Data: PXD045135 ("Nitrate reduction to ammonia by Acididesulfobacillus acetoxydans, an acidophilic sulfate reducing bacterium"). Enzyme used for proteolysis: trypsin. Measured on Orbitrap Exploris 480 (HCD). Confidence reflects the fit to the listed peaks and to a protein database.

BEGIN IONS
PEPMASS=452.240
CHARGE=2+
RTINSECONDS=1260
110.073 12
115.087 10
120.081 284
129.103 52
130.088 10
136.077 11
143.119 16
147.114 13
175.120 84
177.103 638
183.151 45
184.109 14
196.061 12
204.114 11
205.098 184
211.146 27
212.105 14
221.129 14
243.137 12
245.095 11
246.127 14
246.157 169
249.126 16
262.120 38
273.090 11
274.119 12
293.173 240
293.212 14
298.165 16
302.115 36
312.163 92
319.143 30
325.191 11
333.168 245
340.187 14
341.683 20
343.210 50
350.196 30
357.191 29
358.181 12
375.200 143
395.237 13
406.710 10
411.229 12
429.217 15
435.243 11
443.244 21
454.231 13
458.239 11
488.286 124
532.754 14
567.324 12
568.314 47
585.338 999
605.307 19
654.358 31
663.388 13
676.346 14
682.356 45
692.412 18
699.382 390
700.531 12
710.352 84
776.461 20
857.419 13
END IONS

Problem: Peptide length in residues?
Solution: Length: 8 residues.

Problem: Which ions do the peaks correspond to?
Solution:
y(1) +R	175.120
y(2) +A	246.157
y(3) +E	375.200
y(4) +L	488.286
y(5) +P	585.338
y(5)²⁺	293.173
y(6) +N	699.382
y(6)²⁺	350.196
b(2) +GF	205.098
b(3) +N	319.143
y(3)-H2O	357.191
y(5)-H2O	567.324
y(5)-NH3	568.314
y(6)-NH3	682.356
y(6)-NH3²⁺	341.683
b(3)-NH3	302.115
a(2)	177.103
int PL-CO	183.151
int NP-CO	184.109
int PL	211.146
int NP	212.105
int LE	243.137
int FN	262.120
int NPL	325.191
int PLE	340.187
int PLEA	411.229
int NPLE	454.231
F immonium	120.081

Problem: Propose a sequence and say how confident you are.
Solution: GFNPLEAR - 99%

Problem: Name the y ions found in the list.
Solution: y1, y2, y3, y4, y5 and y6.

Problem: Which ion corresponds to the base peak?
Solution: m/z 585.338 is assigned as y(5), that is, the last 5 residues (PLEAR), charge 1+.

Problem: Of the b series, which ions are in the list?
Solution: b2 and b3.

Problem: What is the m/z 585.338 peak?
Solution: The identity of the m/z 585.338 peak is y(5): the last 5 residues (PLEAR), charge 1+.